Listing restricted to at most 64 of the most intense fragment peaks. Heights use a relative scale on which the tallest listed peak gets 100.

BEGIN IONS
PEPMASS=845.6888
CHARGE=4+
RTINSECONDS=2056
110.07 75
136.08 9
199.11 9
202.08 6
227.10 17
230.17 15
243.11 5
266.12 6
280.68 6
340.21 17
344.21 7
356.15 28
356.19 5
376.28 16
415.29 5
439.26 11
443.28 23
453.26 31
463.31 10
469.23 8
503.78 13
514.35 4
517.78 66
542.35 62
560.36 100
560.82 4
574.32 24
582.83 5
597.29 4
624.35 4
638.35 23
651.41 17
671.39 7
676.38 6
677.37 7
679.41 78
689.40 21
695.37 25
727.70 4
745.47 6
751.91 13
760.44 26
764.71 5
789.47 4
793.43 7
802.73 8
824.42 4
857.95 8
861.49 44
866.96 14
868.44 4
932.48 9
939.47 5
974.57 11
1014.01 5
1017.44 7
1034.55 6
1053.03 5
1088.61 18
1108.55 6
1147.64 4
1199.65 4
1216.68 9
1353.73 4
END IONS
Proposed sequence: (+229.16)-NVVHPEEIQNLTEMYHQNITAEPSK(+229.16)
Chance of being right: 99%
Modified residues: a TMT 6/10/11-plex tag on the N-terminus and a TMT 6/10/11-plex tag on K25
Precursor error: -0.7 ppm
Bonds covered: 22 of 24
Protein match: DNA mismatch repair protein MutL (mutL, A0A411DSD6)
Protein positions: 384-408
Peaks accounted for: y1 (376.28); y2 (463.31); y3 (560.36); y3²⁺ (280.68); y4 (689.40); y5 (760.44); y6 (861.49); y7 (974.57); y8 (1088.61); y9 (1216.68); y10 (1353.73); y10²⁺ (677.37); y12²⁺ (824.42); y14²⁺ (939.47); y16²⁺ (1053.03); b1 (344.21); b2 (443.28); b3 (542.35); b4 (679.41); b4²⁺ (340.21); b6²⁺ (453.26); b7 (1034.55); b7²⁺ (517.78); b8 (1147.64); b8²⁺ (574.32); b9²⁺ (638.35); b10²⁺ (695.37); b11²⁺ (751.91); b13²⁺ (866.96); b14²⁺ (932.48); b15²⁺ (1014.01); b17³⁺ (764.71); b18³⁺ (802.73); y4-H2O (671.39); y9-NH3 (1199.65); y17-NH3²⁺ (1108.55); b12-H2O²⁺ (793.43); b13-H2O²⁺ (857.95); a2 (415.29); a3 (514.35); a4 (651.41); int PE-CO (199.11); int PE (227.10); int QN (243.11); int HQ (266.12); int PEE (356.15); int PEEI (469.23); int PEEIQ (597.29); imm(H) (110.07); imm(Y) (136.08); tag ion (230.17)

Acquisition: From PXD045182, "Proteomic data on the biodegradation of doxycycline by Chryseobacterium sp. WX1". Sample from Chryseobacterium sp. P567. Experimental condition: strain: WX1; material: cells; time: 24 h; medium: doxycycline degradation medium. Cleaved with trypsin. How were the spectra acquired? On Orbitrap Exploris 480, using HCD.